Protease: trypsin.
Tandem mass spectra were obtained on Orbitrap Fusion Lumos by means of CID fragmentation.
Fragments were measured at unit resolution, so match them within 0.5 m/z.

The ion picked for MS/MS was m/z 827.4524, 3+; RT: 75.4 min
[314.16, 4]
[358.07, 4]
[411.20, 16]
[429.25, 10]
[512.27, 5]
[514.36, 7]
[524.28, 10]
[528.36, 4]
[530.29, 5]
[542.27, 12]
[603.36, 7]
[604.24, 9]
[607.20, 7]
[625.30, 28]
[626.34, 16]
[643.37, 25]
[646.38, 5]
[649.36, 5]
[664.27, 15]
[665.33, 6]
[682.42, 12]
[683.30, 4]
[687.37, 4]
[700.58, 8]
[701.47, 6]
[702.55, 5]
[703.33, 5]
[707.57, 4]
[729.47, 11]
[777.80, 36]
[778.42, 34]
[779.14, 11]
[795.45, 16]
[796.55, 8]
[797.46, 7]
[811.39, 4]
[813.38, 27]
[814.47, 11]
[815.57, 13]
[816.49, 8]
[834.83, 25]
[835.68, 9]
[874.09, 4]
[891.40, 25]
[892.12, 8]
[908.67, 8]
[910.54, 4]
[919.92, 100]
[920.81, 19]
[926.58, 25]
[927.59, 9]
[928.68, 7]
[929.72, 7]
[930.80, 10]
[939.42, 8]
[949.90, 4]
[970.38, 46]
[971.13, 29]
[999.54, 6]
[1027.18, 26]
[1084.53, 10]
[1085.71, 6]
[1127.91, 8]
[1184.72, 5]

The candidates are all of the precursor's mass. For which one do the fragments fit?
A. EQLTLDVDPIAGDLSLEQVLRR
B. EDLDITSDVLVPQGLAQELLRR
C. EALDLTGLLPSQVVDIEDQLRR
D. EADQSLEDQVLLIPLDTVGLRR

EALDLTGLLPSQVVDIEDQLRR (C). Count of matched b and y ions: 3 for A, 5 for B, 17 for C and 5 for D.

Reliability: 0.99
What each peak is: b(4)-H2O = 411.20 | b(4) = 429.25 | b(5)-H2O = 524.28 | b(5) = 542.27 | b(6)-H2O = 625.30 | b(6) = 643.37 | b(7)-H2O = 682.42 | b(7)-H2O iso1 = 683.30 | y(5) = 687.37 | y(12)²⁺ = 729.47 | y(13)²⁺ = 777.80 | b(8)-H2O = 795.45 | b(8)-H2O iso1 = 796.55 | b(8) = 813.38 | b(8) iso1 = 814.47 | y(14)²⁺ = 834.83 | y(15)²⁺ = 891.40 | b(9)-H2O = 908.67 | y(16)²⁺ = 919.92 | b(9) = 926.58 | b(9) iso1 = 927.59 | y(17)²⁺ = 970.38 | y(19)²⁺ = 1084.53